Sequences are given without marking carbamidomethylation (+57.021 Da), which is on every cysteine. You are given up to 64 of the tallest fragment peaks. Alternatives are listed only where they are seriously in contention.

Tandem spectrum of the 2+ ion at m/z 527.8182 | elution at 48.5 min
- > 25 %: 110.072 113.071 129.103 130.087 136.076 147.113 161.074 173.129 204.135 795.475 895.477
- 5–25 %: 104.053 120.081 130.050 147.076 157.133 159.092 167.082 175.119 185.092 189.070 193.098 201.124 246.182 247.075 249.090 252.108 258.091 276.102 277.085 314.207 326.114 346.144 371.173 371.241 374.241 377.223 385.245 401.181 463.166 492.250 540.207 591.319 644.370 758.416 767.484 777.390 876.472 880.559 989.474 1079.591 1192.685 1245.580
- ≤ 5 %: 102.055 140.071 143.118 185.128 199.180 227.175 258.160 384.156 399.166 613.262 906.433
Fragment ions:
147.076 y1
795.475 b7
130.050 y1-17
102.055 immonium E
Hits:
* RPVLLSEIQ (confidence 0.90)
Mass error: +3.4 ppm
Share of listed intensity explained: 9%
Bond coverage: 2 of 8
Probably co-isolated: GMSLIALHNGGGVGIGK (3+), giving y1 147.113, b2 189.070, y2 204.135, b3 276.102, y4 374.241, y8 644.370, y9 758.416, y10 895.477, y12 1079.591, y13 1192.685

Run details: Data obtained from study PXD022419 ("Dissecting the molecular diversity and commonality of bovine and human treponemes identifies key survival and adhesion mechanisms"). The sample: material: cell pellet. The digestion used trypsin. Note that the instrument was Q Exactive.